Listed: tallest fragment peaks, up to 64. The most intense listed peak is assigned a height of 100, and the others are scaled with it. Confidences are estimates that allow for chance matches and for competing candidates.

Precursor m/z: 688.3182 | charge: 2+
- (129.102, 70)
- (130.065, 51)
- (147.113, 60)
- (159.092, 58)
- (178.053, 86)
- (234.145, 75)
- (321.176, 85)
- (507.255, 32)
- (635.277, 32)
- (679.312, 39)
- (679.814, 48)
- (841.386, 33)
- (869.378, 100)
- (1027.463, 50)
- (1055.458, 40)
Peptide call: REGYEYAWSSK - 0.99
Modified residues: none
Molecular formula: C62H86N16O20
Calculated monoisotopic mass: 1374.6204 Da
Share of listed intensity explained: 84%
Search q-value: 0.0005
Peak identities: {"869.378": "b7", "321.176": "y3", "234.145": "y2", "129.102": "y1-H2O", "147.113": "y1", "159.092": "W immonium", "1027.463": "a8", "679.814": "precursor-H2O^2+ iso1", "1055.458": "b8", "679.312": "precursor-H2O^2+", "841.386": "a7", "507.255": "y4", "635.277": "b5"}

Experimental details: Conditions of this sample: material: biological traces on historical clothing; extract: SDS-PAGE single band, trypsin digest. Protein cleavage by trypsin. Data were collected on Orbitrap Astral.